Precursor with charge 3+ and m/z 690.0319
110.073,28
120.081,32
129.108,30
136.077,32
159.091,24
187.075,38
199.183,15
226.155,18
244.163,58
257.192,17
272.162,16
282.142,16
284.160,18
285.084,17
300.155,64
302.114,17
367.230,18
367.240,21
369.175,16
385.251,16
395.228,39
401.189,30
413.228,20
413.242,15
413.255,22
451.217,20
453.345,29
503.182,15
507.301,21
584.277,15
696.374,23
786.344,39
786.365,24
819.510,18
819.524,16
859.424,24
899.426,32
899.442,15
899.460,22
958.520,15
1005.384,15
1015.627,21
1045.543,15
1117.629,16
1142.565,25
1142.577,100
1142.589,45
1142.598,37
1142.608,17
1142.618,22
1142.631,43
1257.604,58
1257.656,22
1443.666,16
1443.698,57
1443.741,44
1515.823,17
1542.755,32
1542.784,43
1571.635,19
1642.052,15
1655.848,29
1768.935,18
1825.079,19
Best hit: EGILIVWDPSVYHSDIPK
ID confidence: 0.99
Modifications: none
Formula: C97H146N22O28
Precursor mass error: +3.0 ppm
Matched intensity: 43%
Bonds covered: 12 of 17
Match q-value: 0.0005
Source protein: Beta-galactoside alpha-2,6-sialyltransferase 1 (ST6GAL1, P15907)
Organism: Homo sapiens
Neutral mass: 2067.074 Da
Order not fixed by the main ion series: E1-G2, H13-I16, P17-K18
Explained peaks: 110.073 -> immonium H, 136.077 -> immonium Y, 159.091 -> immonium W, 187.075 -> b2, 226.155 -> y2-H2O, 244.163 -> y2, 272.162 -> a3, 282.142 -> b3-H2O, 284.160 -> int. PSV, 300.155 -> b3, 385.251 -> a4, 395.228 -> b4-H2O, 401.189 -> int. VWD, 413.242 -> b4, 584.277 -> int. PSVYH, 696.374 -> y6, 859.424 -> y7, 958.520 -> y8, 1045.543 -> y9, 1142.589 -> y10, 1257.604 -> y11, 1443.698 -> y12, 1542.755 -> y13, 1655.848 -> y14, 1768.935 -> y15

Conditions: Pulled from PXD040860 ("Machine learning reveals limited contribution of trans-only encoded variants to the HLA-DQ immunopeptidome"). Sample origin: Homo sapiens. The sample: run type: fraction series; strain: IHW09090; material: HLA-homozygous B lymphoblastoid cells; medium: RPMI with 15% fetal bovine serum and sodium pyruvate; extract: HLA-DQ-bound peptides (SPVL3 antibody affinity eluate); fraction: RP-HPLC fraction 25. There was no protease digestion in this experiment. Instrument for these spectra: TripleTOF 5600.